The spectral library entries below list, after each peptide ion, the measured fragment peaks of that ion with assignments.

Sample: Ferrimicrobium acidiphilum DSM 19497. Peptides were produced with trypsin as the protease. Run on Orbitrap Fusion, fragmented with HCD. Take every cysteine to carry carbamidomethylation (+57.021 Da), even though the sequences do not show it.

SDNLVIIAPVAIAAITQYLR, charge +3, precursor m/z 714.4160
1315.790 ... 0.33 (y12) / 1119.659 ... 0.26 (y10) / 935.535 ... 1.00 (y8) / 864.496 ... 0.92 (y7) / 826.478 ... 0.31 (b8) / 793.457 ... 0.39 (y6) / 680.376 ... 0.71 (y5) / 642.348 ... 0.27 (b6)
579.323 ... 0.31 (y4) / 529.262 ... 0.38 (b5) / 452.296 ... 0.21 / 430.195 ... 0.53 (b4) / 393.878 ... 0.19 / 317.110 ... 0.49 (b3) / 173.382 ... 0.54
Est. probability: 99%